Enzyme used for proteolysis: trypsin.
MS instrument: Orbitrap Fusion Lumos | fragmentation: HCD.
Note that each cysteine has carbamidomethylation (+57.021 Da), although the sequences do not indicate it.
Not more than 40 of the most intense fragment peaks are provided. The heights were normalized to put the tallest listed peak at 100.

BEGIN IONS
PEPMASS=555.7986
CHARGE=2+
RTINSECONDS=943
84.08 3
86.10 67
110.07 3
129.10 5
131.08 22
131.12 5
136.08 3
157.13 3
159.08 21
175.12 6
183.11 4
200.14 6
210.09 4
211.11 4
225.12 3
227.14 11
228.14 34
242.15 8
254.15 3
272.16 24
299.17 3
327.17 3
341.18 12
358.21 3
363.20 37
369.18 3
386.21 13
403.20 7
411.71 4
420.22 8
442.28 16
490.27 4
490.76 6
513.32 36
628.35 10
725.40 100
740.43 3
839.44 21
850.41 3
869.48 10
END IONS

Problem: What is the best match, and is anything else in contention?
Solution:
* SALNPDAPVAR - 99%

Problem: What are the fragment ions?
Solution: y7 at 725.40, Imm-L/I at 86.10, y7++ at 363.20, y5 at 513.32, internal LN at 228.14, b3 at 272.16, a2 at 131.08, b2 at 159.08, y8 at 839.44, y4 at 442.28, b4 at 386.21, y6 at 628.35, y8++ at 420.22, y1 at 175.12, internal LN-CO at 200.14, y8-NH3++ at 411.71, b3-H2O at 254.15, a4 at 358.21, b4-NH3 at 369.18, internal ALN at 299.17

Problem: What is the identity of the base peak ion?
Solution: The peak at m/z 725.40 belongs to y7, i.e. the last 7 residues (PDAPVAR), charge 1+.

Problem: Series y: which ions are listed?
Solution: y1, y4, y5, y6, y7 and y8.

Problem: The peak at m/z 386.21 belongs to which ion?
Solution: The ion b4 gives the peak at m/z 386.21; it corresponds to the first 4 residues (SALN), charge 1+.